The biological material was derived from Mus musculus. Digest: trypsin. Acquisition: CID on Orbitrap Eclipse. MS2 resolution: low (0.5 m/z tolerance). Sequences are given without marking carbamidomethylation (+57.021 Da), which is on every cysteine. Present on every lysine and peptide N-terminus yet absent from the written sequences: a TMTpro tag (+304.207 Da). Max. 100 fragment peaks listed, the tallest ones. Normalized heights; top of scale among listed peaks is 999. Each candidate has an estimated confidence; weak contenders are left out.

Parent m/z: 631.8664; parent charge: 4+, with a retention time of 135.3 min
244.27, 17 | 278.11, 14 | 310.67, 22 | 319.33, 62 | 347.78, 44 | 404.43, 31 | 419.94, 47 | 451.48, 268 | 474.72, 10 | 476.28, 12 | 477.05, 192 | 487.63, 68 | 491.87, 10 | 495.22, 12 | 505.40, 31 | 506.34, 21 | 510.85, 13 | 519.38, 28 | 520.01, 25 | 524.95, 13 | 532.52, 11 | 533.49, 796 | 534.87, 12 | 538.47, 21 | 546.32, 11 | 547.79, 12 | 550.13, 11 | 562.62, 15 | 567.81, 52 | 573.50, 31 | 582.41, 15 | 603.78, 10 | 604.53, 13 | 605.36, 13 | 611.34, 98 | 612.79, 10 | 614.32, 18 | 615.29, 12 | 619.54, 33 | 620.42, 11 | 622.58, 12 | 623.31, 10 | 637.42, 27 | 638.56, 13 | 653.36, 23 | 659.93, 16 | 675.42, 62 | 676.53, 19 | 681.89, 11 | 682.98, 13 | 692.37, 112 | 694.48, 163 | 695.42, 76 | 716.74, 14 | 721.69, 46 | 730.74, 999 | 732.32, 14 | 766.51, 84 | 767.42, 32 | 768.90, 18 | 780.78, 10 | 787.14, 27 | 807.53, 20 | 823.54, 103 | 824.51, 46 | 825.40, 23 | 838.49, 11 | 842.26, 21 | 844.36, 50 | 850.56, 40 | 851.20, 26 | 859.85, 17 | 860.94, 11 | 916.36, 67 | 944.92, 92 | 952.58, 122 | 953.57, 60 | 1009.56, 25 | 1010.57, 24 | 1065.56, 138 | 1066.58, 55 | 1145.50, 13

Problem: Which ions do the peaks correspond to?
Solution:
451.48,y1
637.42,y2
319.33,y2^2+
694.48,y3
347.78,y3^2+
404.43,y4^2+
653.36,y9^2+
730.74,y11^2+
787.14,y12^2+
675.42,b3
952.58,b5
477.05,b5^2+
1065.56,b6
533.49,b6^2+
944.92,b15^2+
850.56,b13-18^2+
638.56,y2 M+1
676.53,b3 M+1
695.42,y3 M+1
953.57,b5 M+1
1066.58,b6 M+1

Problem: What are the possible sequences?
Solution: LQEYNIPGVIQSAIGWK (almost certain)

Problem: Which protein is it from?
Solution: Phosphatidate cytidylyltransferase 2 (Cds2, Q99L43), residues 311 to 327.

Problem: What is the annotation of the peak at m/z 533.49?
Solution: m/z: 533.49 | Ion: b6^2+ | Description: the first 6 residues (LQEYNI), charge 2+

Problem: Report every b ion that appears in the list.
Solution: b3, b5, b6 and b15.